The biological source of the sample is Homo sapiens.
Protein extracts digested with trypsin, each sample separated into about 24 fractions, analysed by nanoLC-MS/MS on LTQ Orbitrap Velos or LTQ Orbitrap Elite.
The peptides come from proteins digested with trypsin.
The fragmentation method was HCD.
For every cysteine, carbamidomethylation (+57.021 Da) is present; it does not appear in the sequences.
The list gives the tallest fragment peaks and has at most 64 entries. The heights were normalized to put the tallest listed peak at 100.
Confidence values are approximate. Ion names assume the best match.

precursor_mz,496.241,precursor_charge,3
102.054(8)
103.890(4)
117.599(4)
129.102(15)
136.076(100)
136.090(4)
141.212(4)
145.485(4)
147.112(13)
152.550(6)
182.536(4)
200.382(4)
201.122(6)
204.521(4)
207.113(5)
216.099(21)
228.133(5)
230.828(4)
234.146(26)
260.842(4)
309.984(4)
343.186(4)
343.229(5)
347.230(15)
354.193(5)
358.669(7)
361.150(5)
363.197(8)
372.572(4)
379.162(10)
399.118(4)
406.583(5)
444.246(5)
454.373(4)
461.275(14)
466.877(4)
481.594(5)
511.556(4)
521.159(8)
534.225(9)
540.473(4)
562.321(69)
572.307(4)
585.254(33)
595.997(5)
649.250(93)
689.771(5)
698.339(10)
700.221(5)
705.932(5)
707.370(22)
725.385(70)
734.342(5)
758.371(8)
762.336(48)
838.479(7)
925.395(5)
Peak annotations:
ion	m/z
immonium Y	136.076
b5	649.250
y6	725.385
y5	562.321
b6	762.336
b5-CH4SO	585.254
y2	234.146
y6-H2O	707.370
internal TN	216.099
y1-H2O	129.102
y3	347.230
y4	461.275
y1	147.112
internal YTN	379.162
b6-CH4SO	698.339
b4	534.225
immonium E	102.054
internal M[+15.9949]EED	521.159
y6 2+	363.197
y7	838.479
internal LS	201.122
a6	734.342
y6-H2O 2+	354.193
internal YTN-H2O	361.150
b7	925.395
y4-NH3	444.246
internal NL	228.133
Best match: KM[+15.9949]EEDIYTNLSK (99%)
Formula: C63H103N15O24S | Calculated monoisotopic mass: 1485.7021 Da | Stretches of unproven order: K1-E4